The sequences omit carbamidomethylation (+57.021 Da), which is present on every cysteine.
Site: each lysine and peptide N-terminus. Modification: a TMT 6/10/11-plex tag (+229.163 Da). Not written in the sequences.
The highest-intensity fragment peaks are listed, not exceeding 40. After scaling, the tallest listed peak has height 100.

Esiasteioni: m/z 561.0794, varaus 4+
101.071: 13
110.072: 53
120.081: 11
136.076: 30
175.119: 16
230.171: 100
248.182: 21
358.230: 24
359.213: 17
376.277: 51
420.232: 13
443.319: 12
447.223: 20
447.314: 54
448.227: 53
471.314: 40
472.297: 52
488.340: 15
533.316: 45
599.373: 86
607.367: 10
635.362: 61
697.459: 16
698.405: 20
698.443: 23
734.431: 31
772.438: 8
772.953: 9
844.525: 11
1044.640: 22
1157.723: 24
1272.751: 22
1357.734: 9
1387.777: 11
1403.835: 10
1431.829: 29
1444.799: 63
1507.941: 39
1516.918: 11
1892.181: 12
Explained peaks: 175.119 y1, 844.525 y5, 472.297 y6++, 1044.640 y7, 1157.723 y8, 1272.751 y9, 1387.777 y10, 1444.799 y11, 772.438 y12++, 358.230 b2, 471.314 b3, 599.373 b4, 698.443 b5, 443.319 a3, 101.071 imm. Q, 230.171 whole tag
Shortlist: {"AGIQVVGDDLTVTNPKR": "near certain"}
Monoisotopic mass: 2240.2894 Da; Mass error: -0.4 ppm; Intensity explained: 45%; Bonds covered: 12 of 16; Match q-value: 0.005; Protein: Alpha-enolase (ENO1, P06733); Location: 311-327; Precursor neutral mass: 2240.288 Da; Peptide ends: one end was not made by the enzyme

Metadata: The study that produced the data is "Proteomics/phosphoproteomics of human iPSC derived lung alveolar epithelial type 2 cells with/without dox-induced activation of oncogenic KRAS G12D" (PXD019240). Sample from Homo sapiens. Sample conditions: strain: iPSC line with NKX2-1 GFP and SFTPC tdTomato reporters; material: iPSC-derived alveolar epithelial type 2 cells; genotype: doxycycline-inducible KRAS G12D in AAVS1; extract: whole proteome; tmt mix: doxycycline vs vehicle. Peptides were produced with trypsin as the protease. The mass spectrometer was Q Exactive HF-X. Peaks come from MaxQuant's processed lists, in which most multiply charged fragments are given as 1+.